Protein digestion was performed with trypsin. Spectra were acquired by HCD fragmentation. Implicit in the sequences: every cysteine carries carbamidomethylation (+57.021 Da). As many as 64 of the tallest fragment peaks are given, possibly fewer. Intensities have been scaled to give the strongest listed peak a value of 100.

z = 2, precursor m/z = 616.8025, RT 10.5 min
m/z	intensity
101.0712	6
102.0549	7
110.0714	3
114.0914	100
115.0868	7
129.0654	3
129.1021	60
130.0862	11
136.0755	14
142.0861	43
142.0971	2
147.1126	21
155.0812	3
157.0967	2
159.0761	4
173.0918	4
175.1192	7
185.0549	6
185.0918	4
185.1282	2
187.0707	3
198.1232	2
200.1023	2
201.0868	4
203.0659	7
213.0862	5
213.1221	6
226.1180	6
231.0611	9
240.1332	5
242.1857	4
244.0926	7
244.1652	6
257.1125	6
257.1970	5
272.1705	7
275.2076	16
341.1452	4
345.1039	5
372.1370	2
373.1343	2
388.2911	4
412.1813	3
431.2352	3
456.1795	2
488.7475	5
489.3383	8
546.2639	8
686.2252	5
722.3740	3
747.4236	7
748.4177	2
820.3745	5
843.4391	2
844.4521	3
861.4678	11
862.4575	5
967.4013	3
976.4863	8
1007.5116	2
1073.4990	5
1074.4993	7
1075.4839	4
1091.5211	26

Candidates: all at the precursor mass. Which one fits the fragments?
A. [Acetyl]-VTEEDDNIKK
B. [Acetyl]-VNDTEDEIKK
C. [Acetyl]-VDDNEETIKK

Answer: C
Series b and y, matched ions: 6 for A, 7 for B and 14 for C.

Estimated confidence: 99%
Peak annotations: a1 = 114.0914 | y1-H2O = 129.1021 | b1 = 142.0861 | y9 = 1091.5211 | y1 = 147.1126 | y2 = 275.2076 | y7 = 861.4678 | y1-NH3 = 130.0862 | int DD = 231.0611 | y4 = 489.3383 | y8 = 976.4863 | y9(2+) = 546.2639 | immonium E = 102.0549 | y9-NH3 = 1074.4993 | int NE = 244.0926 | int DD-CO = 203.0659 | y6 = 747.4236 | b2 = 257.1125 | int DDN = 345.1039 | y8(2+) = 488.7475 | y2-H2O = 257.1970 | int IK = 242.1857 | y3 = 388.2911 | y7(2+) = 431.2352 | b3 = 372.1370 | int NEE = 373.1343